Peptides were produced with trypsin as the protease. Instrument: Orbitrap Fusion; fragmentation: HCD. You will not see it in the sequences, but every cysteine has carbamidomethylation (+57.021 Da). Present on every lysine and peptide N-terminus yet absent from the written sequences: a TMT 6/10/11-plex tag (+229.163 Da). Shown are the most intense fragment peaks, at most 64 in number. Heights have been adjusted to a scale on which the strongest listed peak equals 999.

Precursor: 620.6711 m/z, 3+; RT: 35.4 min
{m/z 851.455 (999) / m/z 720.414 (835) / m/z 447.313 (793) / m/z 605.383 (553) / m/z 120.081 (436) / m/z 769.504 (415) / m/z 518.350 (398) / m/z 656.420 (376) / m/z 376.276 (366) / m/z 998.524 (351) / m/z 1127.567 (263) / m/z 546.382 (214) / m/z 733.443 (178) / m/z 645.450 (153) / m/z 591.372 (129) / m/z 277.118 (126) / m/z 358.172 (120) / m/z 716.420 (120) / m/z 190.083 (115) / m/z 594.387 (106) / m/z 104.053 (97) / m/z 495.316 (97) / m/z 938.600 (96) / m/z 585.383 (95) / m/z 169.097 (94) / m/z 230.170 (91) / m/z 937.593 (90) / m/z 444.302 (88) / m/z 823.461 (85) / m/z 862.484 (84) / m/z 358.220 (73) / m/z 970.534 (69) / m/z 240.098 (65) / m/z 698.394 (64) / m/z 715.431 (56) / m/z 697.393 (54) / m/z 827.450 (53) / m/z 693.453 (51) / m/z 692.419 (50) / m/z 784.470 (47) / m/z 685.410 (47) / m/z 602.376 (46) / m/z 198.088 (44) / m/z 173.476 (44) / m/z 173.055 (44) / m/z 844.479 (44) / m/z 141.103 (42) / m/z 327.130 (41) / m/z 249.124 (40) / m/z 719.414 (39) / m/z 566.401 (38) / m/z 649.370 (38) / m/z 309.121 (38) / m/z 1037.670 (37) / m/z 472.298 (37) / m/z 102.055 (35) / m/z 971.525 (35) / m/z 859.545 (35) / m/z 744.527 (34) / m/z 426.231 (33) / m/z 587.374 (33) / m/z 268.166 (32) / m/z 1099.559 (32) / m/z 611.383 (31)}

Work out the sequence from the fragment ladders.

The precursor has m/z 620.6711 and charge 3+, which gives a neutral mass of 1858.991 Da.

The y ladder begins at 19.018 (water plus a proton) and is read from the C-terminus:
y1 376.276: +357.258 = K(+229.16)
y2 447.313: +71.037 = A
y3 518.350: +71.037 = A
y4 605.383: +87.033 = S
y5 733.443: +128.060 = Q
y6 862.484: +129.041 = E
From the last y ion to the whole peptide (MH+): 997.51 = unidentified residues

b ions read from the N-terminal end; the starting point is a proton (1.007):
b2 444.302: +443.295 = possibly L/I + T, after taking off the terminal +229.16
b3 591.372: +147.070 = F
b4 720.414: +129.042 = E
b5 851.455: +131.041 = M
b6 998.524: +147.069 = F
b7 1127.567: +129.043 = E

What the steps support is [443.295]FEMFEQSAAK; they leave the rest open.

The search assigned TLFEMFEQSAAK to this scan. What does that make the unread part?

(tmt)-TL weighs 443.295, for the gap of 443.295.
Calculated mass 1858.990 Da; observed 1858.991 Da.

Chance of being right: 99%
What each peak is:
376.276,y1
447.313,y2
518.350,y3
605.383,y4
733.443,y5
862.484,y6
444.302,b2
591.372,b3
720.414,b4
851.455,b5
998.524,b6
1127.567,b7
587.374,y4-H2O
715.431,y5-H2O
716.420,y5-NH3
358.220,y5-H2O^2+
844.479,y6-H2O
692.419,a4
823.461,a5
970.534,a6
249.124,int FE-CO
277.118,int FE
358.172,int QSAA
102.055,immonium E
104.053,immonium M
120.081,immonium F
230.170,whole tag